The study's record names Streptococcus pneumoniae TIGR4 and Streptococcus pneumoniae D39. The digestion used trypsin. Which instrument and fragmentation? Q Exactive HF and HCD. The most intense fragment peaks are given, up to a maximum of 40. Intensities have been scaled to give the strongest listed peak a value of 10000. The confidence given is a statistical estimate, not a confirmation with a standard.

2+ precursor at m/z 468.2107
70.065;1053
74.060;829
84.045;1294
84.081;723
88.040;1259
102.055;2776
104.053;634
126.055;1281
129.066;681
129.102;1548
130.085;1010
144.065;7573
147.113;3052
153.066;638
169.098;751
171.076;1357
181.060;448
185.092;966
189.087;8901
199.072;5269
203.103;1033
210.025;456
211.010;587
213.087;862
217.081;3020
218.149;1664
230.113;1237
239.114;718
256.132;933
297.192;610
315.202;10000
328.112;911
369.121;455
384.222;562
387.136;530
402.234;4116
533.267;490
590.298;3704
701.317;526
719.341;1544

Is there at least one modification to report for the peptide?
No modification to report.

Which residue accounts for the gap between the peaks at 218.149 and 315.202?
The peaks are 97.053 apart, matching proline (P) with residue mass 97.053.

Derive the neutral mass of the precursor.
934.407 Da, obtained as 2 × (m/z − 1.00728).

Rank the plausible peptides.
DTEGMSPAK
Assignment confidence: very strong
Other possibilities: none found

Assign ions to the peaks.
immonium P at 70.065, immonium T at 74.060, immonium E-H2O at 84.045, immonium K-NH3 at 84.081, a1+ at 88.040, immonium E at 102.055, immonium M at 104.053, y1-H2O+ at 129.102, y1-NH3+ at 130.085, y1+ at 147.113, int. PA at 169.098, int. SP at 185.092, a2+ at 189.087, b2-H2O+ at 199.072, b2+ at 217.081, y2+ at 218.149, y3-H2O+ at 297.192, y3+ at 315.202, b3-H2O+ at 328.112, y4-H2O+ at 384.222, y4+ at 402.234, y6+ at 590.298, y7+ at 719.341

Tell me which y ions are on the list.
y1, y2, y3, y4, y6 and y7.